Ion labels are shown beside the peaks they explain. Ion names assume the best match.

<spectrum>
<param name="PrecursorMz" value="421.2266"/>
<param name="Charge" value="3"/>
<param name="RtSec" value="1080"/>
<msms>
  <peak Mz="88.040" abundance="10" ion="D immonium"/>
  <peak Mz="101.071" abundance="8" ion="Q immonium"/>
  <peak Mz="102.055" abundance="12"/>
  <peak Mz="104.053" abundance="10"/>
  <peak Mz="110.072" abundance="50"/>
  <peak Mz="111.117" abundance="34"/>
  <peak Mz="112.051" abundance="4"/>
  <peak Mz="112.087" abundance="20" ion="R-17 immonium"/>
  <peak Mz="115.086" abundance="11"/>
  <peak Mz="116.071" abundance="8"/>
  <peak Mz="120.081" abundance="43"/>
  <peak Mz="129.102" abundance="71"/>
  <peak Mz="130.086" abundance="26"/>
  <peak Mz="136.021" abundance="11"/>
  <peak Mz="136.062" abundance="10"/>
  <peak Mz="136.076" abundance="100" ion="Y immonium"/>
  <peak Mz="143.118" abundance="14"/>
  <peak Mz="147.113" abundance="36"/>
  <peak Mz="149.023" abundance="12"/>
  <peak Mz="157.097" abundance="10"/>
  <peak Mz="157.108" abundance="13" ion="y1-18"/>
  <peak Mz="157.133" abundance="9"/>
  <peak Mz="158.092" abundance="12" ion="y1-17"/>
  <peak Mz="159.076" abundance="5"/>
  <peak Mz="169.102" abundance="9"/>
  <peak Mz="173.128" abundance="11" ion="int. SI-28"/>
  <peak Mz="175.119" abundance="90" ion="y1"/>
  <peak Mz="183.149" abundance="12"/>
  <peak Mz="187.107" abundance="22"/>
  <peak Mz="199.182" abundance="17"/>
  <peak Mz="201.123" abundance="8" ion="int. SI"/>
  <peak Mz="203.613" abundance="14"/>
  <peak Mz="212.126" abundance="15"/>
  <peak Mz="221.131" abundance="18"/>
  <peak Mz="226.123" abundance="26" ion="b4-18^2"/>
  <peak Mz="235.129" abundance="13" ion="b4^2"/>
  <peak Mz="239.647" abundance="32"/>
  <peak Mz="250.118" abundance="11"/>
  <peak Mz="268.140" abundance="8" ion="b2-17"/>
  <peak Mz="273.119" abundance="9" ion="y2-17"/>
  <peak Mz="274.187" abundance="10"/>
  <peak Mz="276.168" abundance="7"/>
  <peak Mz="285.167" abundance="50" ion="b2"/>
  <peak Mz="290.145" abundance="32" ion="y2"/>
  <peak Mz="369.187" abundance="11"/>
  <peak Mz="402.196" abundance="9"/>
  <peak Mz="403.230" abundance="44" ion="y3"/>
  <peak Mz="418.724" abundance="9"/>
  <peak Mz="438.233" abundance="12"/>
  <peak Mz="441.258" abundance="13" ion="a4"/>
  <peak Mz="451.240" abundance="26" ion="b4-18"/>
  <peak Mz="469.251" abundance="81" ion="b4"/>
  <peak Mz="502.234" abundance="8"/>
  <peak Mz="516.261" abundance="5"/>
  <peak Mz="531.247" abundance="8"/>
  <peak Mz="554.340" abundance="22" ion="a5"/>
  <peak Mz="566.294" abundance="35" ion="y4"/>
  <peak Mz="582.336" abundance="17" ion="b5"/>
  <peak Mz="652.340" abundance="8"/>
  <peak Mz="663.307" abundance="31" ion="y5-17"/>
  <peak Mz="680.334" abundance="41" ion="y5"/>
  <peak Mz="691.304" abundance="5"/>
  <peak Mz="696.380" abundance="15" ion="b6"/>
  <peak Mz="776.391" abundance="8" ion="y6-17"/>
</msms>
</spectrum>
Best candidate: RQPSINYLDR 99%
Chemical formula: C54H88N18O17
Monoisotopic mass: 1260.6575 Da
Precursor mass error: +0.4 ppm
Matched intensity: 55%
Protein: Multimodular transpeptidase-transglycosylase PbpX (pbpX, A0A0H3C6C5)
Position in protein: 59-68

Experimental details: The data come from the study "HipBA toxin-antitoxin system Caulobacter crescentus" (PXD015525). Source organism: Caulobacter vibrioides NA1000. The study examines three hipBA toxin-antitoxin modules in Caulobacter crescentus and their role in antibiotic persistence and phosphorylation of aminoacyl-tRNA synthetases. These runs are an initial phosphoproteome of unstressed wild-type NA1000 in exponential growth, analysed as strong cation exchange fractions enriched for phosphopeptides. Experimental condition: strain: NA1000; material: cells; genotype: wild type; time: exponential phase; medium: PYE; extract: SCX fraction, IMAC phosphopeptide enrichment. Protease for the digest: trypsin. Mass spectrometer: Q Exactive. Fragmentation method: HCD.